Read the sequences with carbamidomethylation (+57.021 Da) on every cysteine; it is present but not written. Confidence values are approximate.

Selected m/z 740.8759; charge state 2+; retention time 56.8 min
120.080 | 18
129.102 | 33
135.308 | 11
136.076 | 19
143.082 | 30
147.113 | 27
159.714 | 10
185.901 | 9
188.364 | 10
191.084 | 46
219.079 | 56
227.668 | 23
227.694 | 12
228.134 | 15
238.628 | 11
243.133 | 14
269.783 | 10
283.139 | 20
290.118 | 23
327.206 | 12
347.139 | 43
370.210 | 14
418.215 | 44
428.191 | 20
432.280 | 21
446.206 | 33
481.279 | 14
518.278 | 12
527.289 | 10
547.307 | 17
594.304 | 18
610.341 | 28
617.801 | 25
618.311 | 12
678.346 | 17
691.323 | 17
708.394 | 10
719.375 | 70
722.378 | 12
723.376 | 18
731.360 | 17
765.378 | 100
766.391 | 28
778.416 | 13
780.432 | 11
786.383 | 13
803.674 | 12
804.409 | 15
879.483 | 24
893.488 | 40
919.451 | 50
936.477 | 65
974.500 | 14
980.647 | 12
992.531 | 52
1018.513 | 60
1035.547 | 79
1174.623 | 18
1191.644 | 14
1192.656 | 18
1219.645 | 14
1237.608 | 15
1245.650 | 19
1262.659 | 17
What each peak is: y1 (147.113), y4 (432.280), y5 (547.307), y6 (678.346), y7 (765.378), y8 (936.477), y9 (1035.547), y9^2 (518.278), y11 (1191.644), y12 (1262.659), b2 (219.079), b3 (290.118), b4 (347.139), b5 (446.206), y1-H2O (129.102), y8-NH3 (919.451), y9-NH3 (1018.513), y11-NH3 (1174.623), y12-NH3 (1245.650), b5-H2O (428.191), b8-NH3 (786.383), a2 (191.084), internal-AGV (228.134), y11 M+1 (1192.656)
Ranking: {"SMAGVVK(+43.01)SMDATLK": "very likely"}
PTMs: carbamylation on K7
Formula: C61H109N17O21S2
Calculated monoisotopic mass: 1479.7425 Da
Precursor error: -3.6 ppm
Matched intensity: 52%
Bonds covered: 10 of 13
From protein: Charged multivesicular body protein 1b (CHMP1B, Q7LBR1)
Residues: 91-104
Precursor neutral mass: 1479.737 Da
Stretches of unproven order: S1-M2, A11-L13

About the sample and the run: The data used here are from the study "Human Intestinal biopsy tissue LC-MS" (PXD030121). The sample analysed here came from Homo sapiens. Sample conditions: material: colon biopsy tissue; clinical group: severe ulcerative colitis; treatment: none (no infliximab history). Proteins were subjected to digestion with trypsin. Instrument = Orbitrap Exploris 480; fragmentation = HCD.